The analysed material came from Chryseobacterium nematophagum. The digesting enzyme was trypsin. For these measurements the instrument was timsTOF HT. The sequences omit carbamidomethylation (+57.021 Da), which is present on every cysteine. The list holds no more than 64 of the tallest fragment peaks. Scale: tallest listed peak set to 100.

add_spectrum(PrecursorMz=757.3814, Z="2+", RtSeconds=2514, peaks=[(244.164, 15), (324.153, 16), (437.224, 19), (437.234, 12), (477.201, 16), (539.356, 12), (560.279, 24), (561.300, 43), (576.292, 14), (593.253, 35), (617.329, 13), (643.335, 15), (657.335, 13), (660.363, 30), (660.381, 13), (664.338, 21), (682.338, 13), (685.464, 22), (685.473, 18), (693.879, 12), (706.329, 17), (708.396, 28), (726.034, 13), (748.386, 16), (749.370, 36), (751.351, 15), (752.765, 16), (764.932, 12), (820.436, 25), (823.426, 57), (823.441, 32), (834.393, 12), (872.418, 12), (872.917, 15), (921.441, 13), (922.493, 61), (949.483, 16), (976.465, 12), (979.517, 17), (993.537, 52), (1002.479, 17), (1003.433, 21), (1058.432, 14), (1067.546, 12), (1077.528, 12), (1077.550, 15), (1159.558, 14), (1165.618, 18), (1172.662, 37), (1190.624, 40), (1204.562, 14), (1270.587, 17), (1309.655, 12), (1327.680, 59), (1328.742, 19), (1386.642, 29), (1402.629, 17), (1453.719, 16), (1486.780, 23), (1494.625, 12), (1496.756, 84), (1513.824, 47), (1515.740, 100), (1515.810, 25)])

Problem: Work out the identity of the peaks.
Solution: 244.164 [y2 +PK], 820.436 [y7], 949.483 [y8 +E], 1077.550 [y9 +Q], 1190.624 [y10 +L], 1327.680 [y11 +H], 664.338 [y11++], 437.234 [b3 +WHL], 751.351 [b6 +QEG], 1058.432 [b8 +FC], 1270.587 [b10 +VI], 1309.655 [y11-H2O], 748.386 [precursor-H2O++]

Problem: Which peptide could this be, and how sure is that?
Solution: WHLQEGFCVIPK (99%)